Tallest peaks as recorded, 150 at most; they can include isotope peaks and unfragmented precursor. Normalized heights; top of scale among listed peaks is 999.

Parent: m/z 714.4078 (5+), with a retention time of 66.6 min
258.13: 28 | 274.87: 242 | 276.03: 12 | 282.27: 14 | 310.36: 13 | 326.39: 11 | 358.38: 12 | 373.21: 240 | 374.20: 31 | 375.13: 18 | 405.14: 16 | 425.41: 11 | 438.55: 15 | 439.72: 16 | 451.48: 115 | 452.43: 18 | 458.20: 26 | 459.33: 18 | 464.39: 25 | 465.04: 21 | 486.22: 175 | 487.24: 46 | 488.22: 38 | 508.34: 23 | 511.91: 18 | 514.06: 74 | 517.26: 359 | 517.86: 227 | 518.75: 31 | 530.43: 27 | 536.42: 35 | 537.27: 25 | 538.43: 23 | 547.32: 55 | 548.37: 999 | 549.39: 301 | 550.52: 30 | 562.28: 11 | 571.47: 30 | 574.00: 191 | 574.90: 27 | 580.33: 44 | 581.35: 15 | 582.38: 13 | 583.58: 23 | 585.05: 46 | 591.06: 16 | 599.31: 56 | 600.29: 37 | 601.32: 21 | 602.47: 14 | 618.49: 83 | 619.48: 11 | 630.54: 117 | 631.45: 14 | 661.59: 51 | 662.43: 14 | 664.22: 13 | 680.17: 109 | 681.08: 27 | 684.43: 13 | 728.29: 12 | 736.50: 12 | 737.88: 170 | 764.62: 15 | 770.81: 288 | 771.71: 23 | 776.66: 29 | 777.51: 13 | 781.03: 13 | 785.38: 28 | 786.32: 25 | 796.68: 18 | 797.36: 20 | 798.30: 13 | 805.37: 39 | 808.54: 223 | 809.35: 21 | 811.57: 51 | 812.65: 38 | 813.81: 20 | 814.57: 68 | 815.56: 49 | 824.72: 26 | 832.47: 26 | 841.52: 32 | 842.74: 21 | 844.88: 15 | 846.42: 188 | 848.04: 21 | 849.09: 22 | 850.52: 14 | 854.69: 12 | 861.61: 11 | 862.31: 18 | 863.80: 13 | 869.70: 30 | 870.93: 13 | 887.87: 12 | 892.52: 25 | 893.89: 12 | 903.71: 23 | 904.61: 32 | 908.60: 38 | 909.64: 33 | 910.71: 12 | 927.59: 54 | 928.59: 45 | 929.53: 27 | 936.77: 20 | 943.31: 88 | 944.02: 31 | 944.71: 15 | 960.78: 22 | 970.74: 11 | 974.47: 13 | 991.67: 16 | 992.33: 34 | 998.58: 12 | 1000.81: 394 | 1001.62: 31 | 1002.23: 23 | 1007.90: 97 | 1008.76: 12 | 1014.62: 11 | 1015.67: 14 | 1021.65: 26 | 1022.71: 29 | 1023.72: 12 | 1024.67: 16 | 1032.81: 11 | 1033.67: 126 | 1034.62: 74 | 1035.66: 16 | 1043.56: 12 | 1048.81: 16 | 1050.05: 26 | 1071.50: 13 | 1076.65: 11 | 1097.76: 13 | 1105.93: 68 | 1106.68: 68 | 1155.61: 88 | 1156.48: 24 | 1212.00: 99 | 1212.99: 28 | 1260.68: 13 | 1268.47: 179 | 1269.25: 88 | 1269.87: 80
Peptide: [iTRAQ8plex]-LEAPVLVAAPHSTFFDPIVLLPC[Carbamidomethyl]DLPK[iTRAQ8plex] (secure, 99%)
Mods: an iTRAQ 8-plex tag on the N-terminus, carbamidomethylation on C23 and an iTRAQ 8-plex tag on K27 | Monoisotopic mass: 3567.0036 Da | Explained intensity: 47% | Backbone bonds with an ion: 15 of 26 | Protein: 1-acylglycerol-3-phosphate O-acyltransferase 7 (Lysophosphatidic acid acyltransferase, eta) (Predicted) (Lpcat4, A6HP43) | Location: 119-145
Fragment annotation:
y2²⁺	274.87
y1	451.48
y1 iso1	452.43
y6²⁺	517.26
b2	547.32
y2	548.37
y2 iso1	549.39
y7²⁺	574.00
b3	618.49
b3 iso1	619.48
y8²⁺	630.54
y3	661.59
y3 iso1	662.43
y9²⁺	680.17
y4	776.66
y4 iso1	777.51
b5	814.57
b14²⁺	869.70
b6	927.59
b15²⁺	943.31
b16²⁺	1000.81
y6	1033.67
y6 iso1	1034.62
b19²⁺	1155.61
b20²⁺	1212.00
b21²⁺	1268.47

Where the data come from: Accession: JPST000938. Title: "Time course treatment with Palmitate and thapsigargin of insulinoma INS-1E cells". Sampled organism(s): Rattus rattus. Sample details: material: INS-1E insulinoma cells; strain: INS-1E. Cleavage enzyme: trypsin. For these measurements the instrument was LTQ Orbitrap Velos and fragmentation was done by CID. Expect fragment mass errors of up to 0.5 m/z.